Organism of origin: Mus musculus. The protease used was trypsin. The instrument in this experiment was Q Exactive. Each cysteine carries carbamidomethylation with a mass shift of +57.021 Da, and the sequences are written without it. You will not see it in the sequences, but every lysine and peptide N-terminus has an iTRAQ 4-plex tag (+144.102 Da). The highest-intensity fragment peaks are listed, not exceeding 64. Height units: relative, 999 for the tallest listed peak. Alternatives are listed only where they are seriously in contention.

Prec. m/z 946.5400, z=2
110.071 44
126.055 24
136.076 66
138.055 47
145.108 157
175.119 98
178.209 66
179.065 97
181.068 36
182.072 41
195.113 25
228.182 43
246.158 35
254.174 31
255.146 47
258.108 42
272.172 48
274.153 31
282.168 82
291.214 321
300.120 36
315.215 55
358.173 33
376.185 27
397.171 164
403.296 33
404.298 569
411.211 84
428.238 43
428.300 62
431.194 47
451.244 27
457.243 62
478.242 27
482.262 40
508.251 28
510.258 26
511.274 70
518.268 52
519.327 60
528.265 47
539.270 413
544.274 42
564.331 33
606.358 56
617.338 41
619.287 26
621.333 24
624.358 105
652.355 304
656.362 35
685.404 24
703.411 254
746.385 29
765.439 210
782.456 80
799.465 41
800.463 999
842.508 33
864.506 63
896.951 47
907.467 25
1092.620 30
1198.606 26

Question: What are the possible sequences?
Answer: HEQILVLDPPSDLK, 0.99

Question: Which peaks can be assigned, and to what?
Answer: immonium H at 110.071 | cleaved tag at 145.108 | int PP at 195.113 | a1 at 254.174 | int EQ at 258.108 | b1 at 282.168 | y1 at 291.214 | int PSD at 300.120 | int DPPS at 397.171 | y2 at 404.298 | b2 at 411.211 | int PPSDL at 510.258 | a3 at 511.274 | y3 at 519.327 | b3 at 539.270 | y9++ at 564.331 | y4 at 606.358 | a4 at 624.358 | b4 at 652.355 | y5-H2O at 685.404 | y5 at 703.411 | b5 at 765.439 | y6-H2O at 782.456 | y6 at 800.463 | b6 at 864.506 | b8 at 1092.620

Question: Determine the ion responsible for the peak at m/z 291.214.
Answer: The peak at m/z 291.214 comes from y1, that is, the last residue (K), charge 1+.

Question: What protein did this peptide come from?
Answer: Vesicle-associated membrane protein-associated protein A (Vapa, Q9WV55), residues 11 to 24.

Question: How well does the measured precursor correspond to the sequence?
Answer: Taking 946.5402 as the calculated m/z, the error equals -0.2 ppm.

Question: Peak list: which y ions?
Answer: y1, y2, y3, y4, y5, y6 and y9.